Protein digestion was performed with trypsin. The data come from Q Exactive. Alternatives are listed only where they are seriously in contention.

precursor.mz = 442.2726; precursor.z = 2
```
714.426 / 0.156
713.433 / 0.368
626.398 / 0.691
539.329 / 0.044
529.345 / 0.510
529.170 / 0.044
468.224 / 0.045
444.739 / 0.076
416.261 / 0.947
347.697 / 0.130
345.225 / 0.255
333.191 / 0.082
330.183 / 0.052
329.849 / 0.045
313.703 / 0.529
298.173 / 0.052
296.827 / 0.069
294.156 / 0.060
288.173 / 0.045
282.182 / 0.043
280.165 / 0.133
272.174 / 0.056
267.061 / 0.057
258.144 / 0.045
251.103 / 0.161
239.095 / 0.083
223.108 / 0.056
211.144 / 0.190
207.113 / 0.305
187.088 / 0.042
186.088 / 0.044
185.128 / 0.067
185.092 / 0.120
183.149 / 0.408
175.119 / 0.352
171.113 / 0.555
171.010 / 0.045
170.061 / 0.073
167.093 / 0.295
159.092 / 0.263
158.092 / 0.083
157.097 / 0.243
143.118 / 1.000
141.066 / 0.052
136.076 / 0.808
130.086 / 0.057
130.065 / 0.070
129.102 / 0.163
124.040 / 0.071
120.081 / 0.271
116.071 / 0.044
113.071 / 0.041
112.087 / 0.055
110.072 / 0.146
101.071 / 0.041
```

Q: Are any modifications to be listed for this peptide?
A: The answer is no.

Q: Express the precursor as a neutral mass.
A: Applying (m/z − 1.00728) × 2 yields 882.531 Da.

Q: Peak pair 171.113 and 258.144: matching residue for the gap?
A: The observed gap, 87.031, agrees with the residue mass of serine (S), 87.032.

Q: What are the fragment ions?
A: 175.119 = y(1) | 345.225 = y(3) | 416.261 = y(4) | 529.345 = y(5) | 626.398 = y(6) | 313.703 = y(6)(2+) | 713.433 = y(7) | 171.113 = b(2) | 258.144 = b(3) | 158.092 = y(1)-17 | 143.118 = a(2) | 157.097 = SP-28 internal | 183.149 = PL-28 internal | 185.092 = SP internal | 185.128 = LA internal | 211.144 = PL internal | 282.182 = PLA internal | 112.087 = immonium R-17

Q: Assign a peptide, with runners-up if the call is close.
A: GLSPLAGLR
Probability: 99%

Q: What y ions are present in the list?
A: y1, y3, y4, y5, y6 and y7.

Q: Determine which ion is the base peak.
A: The peak at m/z 143.118 comes from a(2), that is, the first 2 residues (GL), charge 1+, minus CO.

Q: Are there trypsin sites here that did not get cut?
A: No missed sites.

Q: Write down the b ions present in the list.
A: b2 and b3.